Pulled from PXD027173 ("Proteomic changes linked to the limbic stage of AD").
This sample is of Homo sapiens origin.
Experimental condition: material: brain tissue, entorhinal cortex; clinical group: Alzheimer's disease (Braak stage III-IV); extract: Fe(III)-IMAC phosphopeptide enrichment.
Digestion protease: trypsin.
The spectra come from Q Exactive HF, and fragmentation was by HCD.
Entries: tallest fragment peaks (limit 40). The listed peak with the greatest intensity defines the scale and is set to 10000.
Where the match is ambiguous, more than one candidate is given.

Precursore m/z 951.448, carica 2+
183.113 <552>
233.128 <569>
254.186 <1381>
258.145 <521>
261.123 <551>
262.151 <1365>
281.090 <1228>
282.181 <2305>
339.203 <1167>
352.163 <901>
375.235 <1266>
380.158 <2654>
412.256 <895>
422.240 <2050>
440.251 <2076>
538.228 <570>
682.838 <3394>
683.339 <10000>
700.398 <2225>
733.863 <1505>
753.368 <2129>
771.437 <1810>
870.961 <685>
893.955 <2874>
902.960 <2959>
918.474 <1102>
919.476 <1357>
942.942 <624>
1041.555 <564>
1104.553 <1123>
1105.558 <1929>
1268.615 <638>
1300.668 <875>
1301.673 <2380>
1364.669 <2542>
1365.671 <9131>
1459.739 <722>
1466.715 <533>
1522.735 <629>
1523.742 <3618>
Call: S(+79.97)LVGTPYWM(+15.99)APEVISR (confidence 99%)
Molecular formula: C83H129N20O27PS; Explained intensity: 38%; Bonds covered: 9 of 15; Precursor neutral mass: 1900.881 Da; Order not shown by the fragments: S1-L2, G4-T5, P6-Y7, P11-V13, S15-R16
Marked peaks:
183.113 → b2-H3PO4
258.145 → int. VGT
262.151 → y2
281.090 → b2
282.181 → b3-H3PO4
339.203 → b4-H3PO4
352.163 → a3
375.235 → y3
380.158 → b3
440.251 → b5-H3PO4
538.228 → b5
682.838 → y11^2
700.398 → y6
771.437 → y7
918.474 → y8
942.942 → precursor-NH3^2
1104.553 → y9
1300.668 → y11-CH4SO
1364.669 → y11
1522.735 → y13